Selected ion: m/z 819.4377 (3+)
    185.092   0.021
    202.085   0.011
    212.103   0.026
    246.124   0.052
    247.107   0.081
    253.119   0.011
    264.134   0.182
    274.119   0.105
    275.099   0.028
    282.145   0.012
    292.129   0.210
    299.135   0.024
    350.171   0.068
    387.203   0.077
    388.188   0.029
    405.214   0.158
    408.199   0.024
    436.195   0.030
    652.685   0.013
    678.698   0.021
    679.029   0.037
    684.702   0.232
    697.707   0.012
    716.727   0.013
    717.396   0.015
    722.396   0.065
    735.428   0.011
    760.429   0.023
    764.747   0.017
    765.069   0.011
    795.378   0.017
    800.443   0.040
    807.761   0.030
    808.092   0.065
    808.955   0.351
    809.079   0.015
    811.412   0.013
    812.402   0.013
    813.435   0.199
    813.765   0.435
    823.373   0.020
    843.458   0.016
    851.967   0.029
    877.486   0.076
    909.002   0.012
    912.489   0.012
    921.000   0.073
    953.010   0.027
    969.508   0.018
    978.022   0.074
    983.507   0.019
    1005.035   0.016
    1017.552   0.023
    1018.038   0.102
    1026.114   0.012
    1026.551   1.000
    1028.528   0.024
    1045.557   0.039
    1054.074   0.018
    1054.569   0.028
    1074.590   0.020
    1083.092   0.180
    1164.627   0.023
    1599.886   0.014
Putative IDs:
1. QYLPNSHPPTVVRRPNLHPSF: 99%
Intensity explained: 86% | Source protein: Kappa-casein (CSN3, P07498) | Taxon: Homo sapiens
Explained peaks: 185.09 internal PS, 212.10 internal PN, 253.12 y2, 264.13 a2, 274.12 b2-H2O, 292.13 b2, 299.14 internal PNS, 350.17 y3, 387.20 b3-H2O, 388.19 b3-NH3, 405.21 b3, 436.20 internal PNSH, 684.70 y18+++, 722.40 y19+++, 760.43 y13++, 800.44 y14-NH3++, 808.96 y14++, 811.41 y7, 813.44 prec-H2O+++, 813.77 prec-NH3+++, 823.37 b7-NH3, 877.49 y15++, 912.49 y16-NH3++, 921.00 y16++, 969.51 y17-NH3++, 978.02 y17++, 1017.55 y18-H2O++, 1018.04 y18-NH3++, 1026.55 y18++, 1045.56 b18-NH3++, 1054.07 b18++, 1054.57 b18++ iso1, 1083.09 y19++, 1164.63 y20++, 1599.89 y14-NH3

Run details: Sample source (organism): Homo sapiens. Sample details: material: breast milk. Fragmentation: HCD.